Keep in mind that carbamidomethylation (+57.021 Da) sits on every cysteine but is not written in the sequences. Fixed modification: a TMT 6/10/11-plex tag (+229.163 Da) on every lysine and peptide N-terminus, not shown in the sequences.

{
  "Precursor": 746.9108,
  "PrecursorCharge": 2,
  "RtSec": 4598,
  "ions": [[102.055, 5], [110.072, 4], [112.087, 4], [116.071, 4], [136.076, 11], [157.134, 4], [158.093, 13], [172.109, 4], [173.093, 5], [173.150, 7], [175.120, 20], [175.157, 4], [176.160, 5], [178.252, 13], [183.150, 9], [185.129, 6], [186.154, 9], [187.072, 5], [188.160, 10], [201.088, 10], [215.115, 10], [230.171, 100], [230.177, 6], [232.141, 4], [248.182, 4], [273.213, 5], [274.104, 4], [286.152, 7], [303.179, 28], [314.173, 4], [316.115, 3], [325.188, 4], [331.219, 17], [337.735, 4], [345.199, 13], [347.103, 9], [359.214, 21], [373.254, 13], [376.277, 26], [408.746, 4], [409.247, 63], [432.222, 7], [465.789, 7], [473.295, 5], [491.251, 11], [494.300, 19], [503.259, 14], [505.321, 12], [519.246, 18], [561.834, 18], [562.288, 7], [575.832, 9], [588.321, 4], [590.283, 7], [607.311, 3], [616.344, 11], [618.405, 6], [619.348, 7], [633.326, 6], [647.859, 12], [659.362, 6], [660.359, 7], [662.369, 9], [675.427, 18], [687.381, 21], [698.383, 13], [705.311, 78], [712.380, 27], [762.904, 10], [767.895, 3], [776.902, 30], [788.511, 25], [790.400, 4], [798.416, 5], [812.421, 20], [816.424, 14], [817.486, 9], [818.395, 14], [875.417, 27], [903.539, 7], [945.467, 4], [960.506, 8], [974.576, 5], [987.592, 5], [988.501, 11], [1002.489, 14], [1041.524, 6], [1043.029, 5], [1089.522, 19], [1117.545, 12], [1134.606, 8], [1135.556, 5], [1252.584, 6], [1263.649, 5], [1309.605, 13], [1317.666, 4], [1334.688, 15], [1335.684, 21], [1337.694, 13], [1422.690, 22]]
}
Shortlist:
- ECADLGLEK (very high, 99%)
PTMs: only the fixed ones; Chemical formula: C58[13C]8H111N13[15N]2O21S; Intensity explained: 37%; Bond coverage: 8 of 8; Taxon: Desulfitobacterium hafniense
Annotated peaks: intact tag (230.17), b4 (705.31), b6 (875.42), y1 (376.28), y5 (788.51), b1 (359.21), y4 (675.43), b2 (519.25), a1 (331.22), b5 (818.40), b8 (1117.55), y2 (505.32), b7 (988.50), a2 (491.25), int. CAD (347.10), y8 (1134.61), a7 (960.51), a3 (562.29), y6 (903.54), b3 (590.28), y3 (618.41), Imm-E (102.06), y7 (974.58), a5 (790.40)

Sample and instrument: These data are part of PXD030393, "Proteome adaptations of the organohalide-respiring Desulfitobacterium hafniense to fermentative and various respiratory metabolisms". Origin (species): Desulfitobacterium hafniense DCB-2. Recorded for this sample: strain: DCB-2; material: cells; extract: OFF-Gel peptide fraction; fraction: 01. Peptides were generated by digestion with trypsin. Spectra were acquired by HCD fragmentation; the instrument was Orbitrap Fusion Lumos.